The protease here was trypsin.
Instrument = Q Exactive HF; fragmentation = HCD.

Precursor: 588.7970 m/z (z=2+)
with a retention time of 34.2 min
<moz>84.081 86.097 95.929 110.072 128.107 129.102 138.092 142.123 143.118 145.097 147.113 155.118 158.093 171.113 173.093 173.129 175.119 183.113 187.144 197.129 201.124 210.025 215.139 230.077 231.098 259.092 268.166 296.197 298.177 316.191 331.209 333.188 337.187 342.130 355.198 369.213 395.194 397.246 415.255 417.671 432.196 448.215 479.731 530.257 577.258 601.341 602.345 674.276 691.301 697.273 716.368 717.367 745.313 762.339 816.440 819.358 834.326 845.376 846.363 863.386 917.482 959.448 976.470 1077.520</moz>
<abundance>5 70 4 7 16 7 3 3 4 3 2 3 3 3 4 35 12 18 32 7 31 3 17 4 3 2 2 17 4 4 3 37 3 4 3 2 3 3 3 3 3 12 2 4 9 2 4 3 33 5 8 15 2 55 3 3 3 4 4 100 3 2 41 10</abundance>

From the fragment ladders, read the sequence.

The precursor ion (m/z 588.7970, charge 2+) has a neutral mass of 1175.579 Da.

y ions, from the C-terminus, starting at water plus a proton (19.018):
y1 175.119: +156.101 = R
y3 333.188: +158.069 = a gap that could be A + S, or G + T
y4 448.215: +115.027 = D
y5 577.258: +129.043 = E
y6 691.301: +114.043 = N
y7 762.339: +71.038 = A
y8 863.386: +101.047 = T
y9 976.470: +113.084 = L/I
y10 1077.520: +101.050 = T
Taking the last y ion from MH+ leaves 99.07 = V

b ladder, read from the N-terminal end, beginning with a proton (1.007):
b2 201.124: +200.117 = a gap that could be L/I + S, or T + V
b4 415.255: +214.131 = a gap that could be L/I + T

Result: VTLTANED[158.069]R, incomplete where a mass is shown. Any L could be I.

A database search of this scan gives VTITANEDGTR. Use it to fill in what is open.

GT weighs 158.069, for the gap of 158.069.
Total: 1175.578 Da calculated, 1175.579 Da from the precursor.

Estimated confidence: secure, 99%
Fragment assignments: 86.097 immonium L/I; 145.097 internal TA-CO; 158.093 y_1-NH3; 173.093 internal TA; 173.129 a_2; 175.119 y_1; 183.113 b_2-H2O; 187.144 internal TI-CO; 197.129 internal TI-H2O; 201.124 b_2; 215.139 internal TI; 296.197 b_3-H2O; 333.188 y_3; 397.246 b_4-H2O; 415.255 b_4; 432.196 y_8++; 448.215 y_4; 479.731 y_9-H2O++; 530.257 y_10-H2O++; 577.258 y_5; 674.276 y_6-NH3; 691.301 y_6; 745.313 y_7-NH3; 762.339 y_7; 845.376 y_8-H2O; 846.363 y_8-NH3; 863.386 y_8; 959.448 y_9-NH3; 976.470 y_9; 1077.520 y_10